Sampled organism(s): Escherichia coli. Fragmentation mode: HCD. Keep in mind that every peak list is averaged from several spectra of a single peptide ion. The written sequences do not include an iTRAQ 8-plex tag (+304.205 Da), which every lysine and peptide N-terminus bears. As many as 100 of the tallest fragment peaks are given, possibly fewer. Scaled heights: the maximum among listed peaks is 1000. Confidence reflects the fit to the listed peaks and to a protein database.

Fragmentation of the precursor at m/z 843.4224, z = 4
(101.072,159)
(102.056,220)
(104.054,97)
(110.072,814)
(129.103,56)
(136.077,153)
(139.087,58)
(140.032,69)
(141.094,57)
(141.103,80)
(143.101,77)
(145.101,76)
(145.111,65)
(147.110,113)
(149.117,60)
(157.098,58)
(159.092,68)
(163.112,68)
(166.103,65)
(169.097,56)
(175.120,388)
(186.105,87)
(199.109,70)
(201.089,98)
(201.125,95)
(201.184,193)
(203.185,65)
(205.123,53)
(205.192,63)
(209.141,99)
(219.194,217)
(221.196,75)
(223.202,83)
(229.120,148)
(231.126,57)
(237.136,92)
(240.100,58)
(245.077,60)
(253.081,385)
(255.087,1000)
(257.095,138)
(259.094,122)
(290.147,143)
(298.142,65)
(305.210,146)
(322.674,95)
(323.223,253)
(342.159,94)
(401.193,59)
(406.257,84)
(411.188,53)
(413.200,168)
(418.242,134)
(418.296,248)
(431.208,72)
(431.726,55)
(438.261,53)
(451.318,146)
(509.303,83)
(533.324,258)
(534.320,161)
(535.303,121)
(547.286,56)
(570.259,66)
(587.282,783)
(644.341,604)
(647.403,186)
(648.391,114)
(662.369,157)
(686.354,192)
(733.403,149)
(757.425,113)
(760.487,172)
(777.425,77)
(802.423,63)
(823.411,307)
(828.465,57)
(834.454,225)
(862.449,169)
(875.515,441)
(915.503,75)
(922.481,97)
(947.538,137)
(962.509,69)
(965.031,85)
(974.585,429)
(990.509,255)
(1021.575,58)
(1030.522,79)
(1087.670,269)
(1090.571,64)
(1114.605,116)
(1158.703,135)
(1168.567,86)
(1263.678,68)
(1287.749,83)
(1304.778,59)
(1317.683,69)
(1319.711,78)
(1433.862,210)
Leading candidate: LN(deam)EAEQVLDMFGDHFGLNIVHVPAEDR
Confidence in the match: 99%
Modified residues: deamidation on N2; Elemental formula: C142[13C]7H228N39[15N]O47S; Calculated mass: 3369.6606 Da; Explained intensity: 37%; Order not shown by the fragments: V7-D9, M10-D13, H14-F15, G16-N18, P23-E25
Interpreted peaks: y1 175.120; y2 290.147; y5 587.282; y6 686.354; y7 823.411; y8 922.481; y12 1319.711; y14^2 802.423; b1 418.296; b2 533.324; b3 662.369; b4 733.403; b5 862.449; b6 990.509; b9 1317.683; b18^2 1168.567; y5-17 570.259; a5 834.454; a6 962.509; int. PAE 298.142; int. HFG 342.159; imm(Q) 101.072; imm(E) 102.056; imm(M) 104.054; imm(H) 110.072; whole tag 305.210; b2 isotope 534.320